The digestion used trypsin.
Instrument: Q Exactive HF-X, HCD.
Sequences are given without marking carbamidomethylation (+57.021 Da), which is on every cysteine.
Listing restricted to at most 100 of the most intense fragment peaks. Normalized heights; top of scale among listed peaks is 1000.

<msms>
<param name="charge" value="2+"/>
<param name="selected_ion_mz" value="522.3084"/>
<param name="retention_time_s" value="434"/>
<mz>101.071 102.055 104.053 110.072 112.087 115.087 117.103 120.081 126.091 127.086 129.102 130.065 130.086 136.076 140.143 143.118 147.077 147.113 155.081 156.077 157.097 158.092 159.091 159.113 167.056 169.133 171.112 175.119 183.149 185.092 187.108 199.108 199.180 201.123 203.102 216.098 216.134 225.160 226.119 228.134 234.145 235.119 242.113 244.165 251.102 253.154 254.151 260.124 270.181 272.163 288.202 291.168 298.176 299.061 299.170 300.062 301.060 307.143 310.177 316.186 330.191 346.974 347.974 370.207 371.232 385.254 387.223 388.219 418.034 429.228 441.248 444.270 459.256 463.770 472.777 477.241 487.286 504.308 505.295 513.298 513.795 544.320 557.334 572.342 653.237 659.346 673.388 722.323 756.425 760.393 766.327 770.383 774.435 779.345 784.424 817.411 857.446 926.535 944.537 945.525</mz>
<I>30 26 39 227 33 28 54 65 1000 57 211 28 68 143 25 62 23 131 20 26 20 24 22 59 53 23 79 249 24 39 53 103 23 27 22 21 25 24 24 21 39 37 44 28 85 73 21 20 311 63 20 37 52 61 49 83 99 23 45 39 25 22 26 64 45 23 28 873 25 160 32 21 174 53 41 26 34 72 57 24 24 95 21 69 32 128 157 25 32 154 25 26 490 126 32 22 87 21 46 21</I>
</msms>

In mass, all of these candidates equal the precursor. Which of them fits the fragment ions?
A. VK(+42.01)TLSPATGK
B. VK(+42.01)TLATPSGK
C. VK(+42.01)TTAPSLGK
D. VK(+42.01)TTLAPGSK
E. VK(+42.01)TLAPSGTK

(D)
Totals of matched b and y ions: 7 for A, 9 for B, 9 for C, 12 for D and 7 for E.

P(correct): 99%
Assigned peaks: K(ac)-NH3 immonium at 126.09; y1-H2O at 129.10; y1-NH3 at 130.09; K(ac) immonium at 143.12; y1 at 147.11; y2-H2O at 216.13; int APG at 226.12; y2 at 234.15; int PGS at 242.11; b2-NH3 at 253.15; b2 at 270.18; y3 at 291.17; int TTL-H2O at 298.18; int TTL at 316.19; y4-H2O at 370.21; b3 at 371.23; int TTLA at 387.22; y4 at 388.22; y5-H2O at 441.25; y5 at 459.26; y9-H2O++ at 463.77; y9++ at 472.78; precursor-H2O++ at 513.30; precursor-NH3++ at 513.80; y6 at 572.34; y7 at 673.39; y8-H2O at 756.43; y8 at 774.44; y9-H2O at 926.54; y9 at 944.54